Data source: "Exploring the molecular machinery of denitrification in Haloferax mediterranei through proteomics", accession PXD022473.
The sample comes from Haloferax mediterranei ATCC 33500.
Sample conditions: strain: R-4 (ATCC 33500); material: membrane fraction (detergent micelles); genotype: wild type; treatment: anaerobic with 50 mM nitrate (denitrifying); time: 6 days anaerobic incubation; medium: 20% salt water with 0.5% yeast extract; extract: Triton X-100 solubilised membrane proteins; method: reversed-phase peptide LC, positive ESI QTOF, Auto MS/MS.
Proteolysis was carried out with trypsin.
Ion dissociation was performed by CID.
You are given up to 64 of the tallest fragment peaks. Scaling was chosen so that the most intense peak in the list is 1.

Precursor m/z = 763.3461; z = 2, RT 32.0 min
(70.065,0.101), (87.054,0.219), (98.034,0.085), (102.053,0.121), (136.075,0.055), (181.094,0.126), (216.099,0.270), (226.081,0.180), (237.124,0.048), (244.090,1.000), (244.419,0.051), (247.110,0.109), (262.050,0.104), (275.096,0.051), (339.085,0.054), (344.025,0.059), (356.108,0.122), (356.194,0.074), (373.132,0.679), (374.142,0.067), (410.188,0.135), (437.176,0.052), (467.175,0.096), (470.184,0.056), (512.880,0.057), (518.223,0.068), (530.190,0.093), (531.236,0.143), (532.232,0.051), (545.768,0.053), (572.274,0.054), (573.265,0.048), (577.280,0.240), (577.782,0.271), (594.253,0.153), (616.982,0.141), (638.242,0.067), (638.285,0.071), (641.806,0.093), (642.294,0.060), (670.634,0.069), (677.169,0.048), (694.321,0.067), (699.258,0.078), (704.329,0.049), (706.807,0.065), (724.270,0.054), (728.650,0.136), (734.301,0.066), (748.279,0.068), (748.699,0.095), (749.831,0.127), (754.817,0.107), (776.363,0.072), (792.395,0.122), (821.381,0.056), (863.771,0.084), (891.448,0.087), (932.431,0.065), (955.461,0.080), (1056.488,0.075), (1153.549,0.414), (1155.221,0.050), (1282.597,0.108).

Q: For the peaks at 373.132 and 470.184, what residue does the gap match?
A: Here the gap is 97.052, a match for proline (P) with its residue mass of 97.053.

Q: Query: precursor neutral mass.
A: From (m/z − 1.00728) × 2 we get 1524.678 Da.

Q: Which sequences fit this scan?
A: NEEPTYVVM[+15.9949]NGEK
Reliability: 99%
Alternatives: none found

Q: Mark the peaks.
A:
* 594.253 = y5
* 792.395 = y7
* 955.461 = y8
* 1056.488 = y9
* 1153.549 = y10
* 577.280 = y10^2
* 1282.597 = y11
* 641.806 = y11^2
* 244.090 = b2
* 373.132 = b3
* 470.184 = b4
* 734.301 = b6
* 932.431 = b8
* 891.448 = y8-CH4SO
* 226.081 = b2-H2O
* 356.108 = b3-NH3
* 87.054 = a1
* 216.099 = a2
* 247.110 = VM[+15.9949] internal
* 70.065 = imm P
* 136.075 = imm Y
* 577.782 = y10^2 iso1

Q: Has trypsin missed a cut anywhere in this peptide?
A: No.

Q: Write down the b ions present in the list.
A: b2, b3, b4, b6 and b8.

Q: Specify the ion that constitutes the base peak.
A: The peak at m/z 244.090 is the ion b2, which here means the first 2 residues (NE), charge 1+.